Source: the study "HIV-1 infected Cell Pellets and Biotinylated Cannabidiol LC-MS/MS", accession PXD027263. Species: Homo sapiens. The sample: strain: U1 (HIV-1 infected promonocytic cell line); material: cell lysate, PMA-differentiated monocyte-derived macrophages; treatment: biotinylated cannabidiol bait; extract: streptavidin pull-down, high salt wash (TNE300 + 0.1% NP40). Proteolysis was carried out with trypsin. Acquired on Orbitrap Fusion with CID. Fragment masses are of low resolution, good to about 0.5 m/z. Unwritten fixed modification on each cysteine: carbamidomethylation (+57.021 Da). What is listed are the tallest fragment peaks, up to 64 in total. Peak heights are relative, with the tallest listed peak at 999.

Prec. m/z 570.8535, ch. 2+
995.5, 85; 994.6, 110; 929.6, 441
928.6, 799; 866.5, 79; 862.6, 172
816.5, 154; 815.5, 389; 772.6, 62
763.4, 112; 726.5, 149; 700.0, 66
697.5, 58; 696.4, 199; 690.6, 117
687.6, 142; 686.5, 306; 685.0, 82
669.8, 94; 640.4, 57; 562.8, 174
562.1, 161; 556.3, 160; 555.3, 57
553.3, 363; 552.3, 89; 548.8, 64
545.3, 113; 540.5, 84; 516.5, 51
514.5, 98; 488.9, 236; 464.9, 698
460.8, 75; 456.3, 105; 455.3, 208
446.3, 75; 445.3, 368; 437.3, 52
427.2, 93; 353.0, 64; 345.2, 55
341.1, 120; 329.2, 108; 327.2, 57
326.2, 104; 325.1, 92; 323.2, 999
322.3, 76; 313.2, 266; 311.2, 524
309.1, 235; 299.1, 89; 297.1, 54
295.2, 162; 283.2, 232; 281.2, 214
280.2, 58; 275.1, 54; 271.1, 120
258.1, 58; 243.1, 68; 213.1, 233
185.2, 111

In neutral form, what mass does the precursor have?
1139.692 Da, calculated as (m/z − 1.00728) × 2.

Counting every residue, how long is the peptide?
10 residues in total.

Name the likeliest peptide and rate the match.
LVLELQGLQK - 0.99

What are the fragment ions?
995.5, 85 [b9+i]; 994.6, 110 [b9]; 929.6, 441 [y8+i]
928.6, 799 [y8]; 866.5, 79 [b8]; 862.6, 172 [?]
816.5, 154 [y7+i]; 815.5, 389 [y7]; 772.6, 62 [?]
763.4, 112 [?]; 726.5, 149 [?]; 700.0, 66 [?]
697.5, 58 [b6+i]; 696.4, 199 [b6]; 690.6, 117 [?]
687.6, 142 [y6+i]; 686.5, 306 [y6]; 685.0, 82 [?]
669.8, 94 [?]; 640.4, 57 [?]; 562.8, 174 [?]
562.1, 161 [prec-H2O(2+)]; 556.3, 160 [y5-NH3]; 555.3, 57 [y5-H2O]
553.3, 363 [?]; 552.3, 89 [?]; 548.8, 64 [?]
545.3, 113 [?]; 540.5, 84 [?]; 516.5, 51 [?]
514.5, 98 [y9(2+)]; 488.9, 236 [?]; 464.9, 698 [y8(2+)]
460.8, 75 [?]; 456.3, 105 [?]; 455.3, 208 [b4]
446.3, 75 [y4+i]; 445.3, 368 [y4]; 437.3, 52 [b4-H2O]
427.2, 93 [y4-H2O or a4]; 353.0, 64 [?]; 345.2, 55 [?]
341.1, 120 [?]; 329.2, 108 [?]; 327.2, 57 [?]
326.2, 104 [b3]; 325.1, 92 [?]; 323.2, 999 [?]
322.3, 76 [?]; 313.2, 266 [?]; 311.2, 524 [?]
309.1, 235 [?]; 299.1, 89 [?]; 297.1, 54 [?]
295.2, 162 [?]; 283.2, 232 [?]; 281.2, 214 [?]
280.2, 58 [?]; 275.1, 54 [y2]; 271.1, 120 [?]
258.1, 58 [y2-NH3]; 243.1, 68 [?]; 213.1, 233 [b2]
185.2, 111 [a2]

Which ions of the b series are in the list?
b2, b3, b4, b6, b8 and b9.

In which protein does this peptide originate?
Neutral alpha-glucosidase AB (GANAB, Q14697), residues 87 to 96.

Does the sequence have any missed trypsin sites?
Zero missed sites.